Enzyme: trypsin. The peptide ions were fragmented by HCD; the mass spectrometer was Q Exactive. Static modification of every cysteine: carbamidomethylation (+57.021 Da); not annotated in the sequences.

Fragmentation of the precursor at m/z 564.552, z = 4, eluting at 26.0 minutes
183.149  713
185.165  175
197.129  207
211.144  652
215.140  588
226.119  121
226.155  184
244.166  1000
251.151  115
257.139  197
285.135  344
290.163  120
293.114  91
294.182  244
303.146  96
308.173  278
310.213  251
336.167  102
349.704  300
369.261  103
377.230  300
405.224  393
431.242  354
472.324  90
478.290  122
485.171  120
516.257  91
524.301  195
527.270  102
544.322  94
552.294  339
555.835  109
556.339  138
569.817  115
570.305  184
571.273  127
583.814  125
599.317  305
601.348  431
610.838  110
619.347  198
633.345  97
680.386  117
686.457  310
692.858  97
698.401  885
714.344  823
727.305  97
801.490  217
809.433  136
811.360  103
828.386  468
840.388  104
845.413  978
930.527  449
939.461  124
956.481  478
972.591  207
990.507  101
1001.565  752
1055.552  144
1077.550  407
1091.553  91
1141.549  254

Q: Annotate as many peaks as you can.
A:
ion	m/z
a2	185.165
y2	294.182
int. GLH	308.173
int. PLV	310.213
y6²⁺	349.704
b3	369.261
y7-H2O²⁺	405.224
y3	431.242
b9²⁺	527.270
y4	544.322
int. PGLHF	552.294
b10²⁺	583.814
b5	599.317
y5	601.348
b11²⁺	633.345
y6	698.401
b6	714.344
y7-H2O	809.433
b7-NH3	811.360
b7	828.386
b8-NH3	939.461
b8	956.481
y8	990.507

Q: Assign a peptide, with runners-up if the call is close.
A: VLRDDDNKPLVYEPGLHFK
Reliability: 99%
Next best: none found

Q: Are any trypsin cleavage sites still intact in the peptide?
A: 1 altogether: after R3.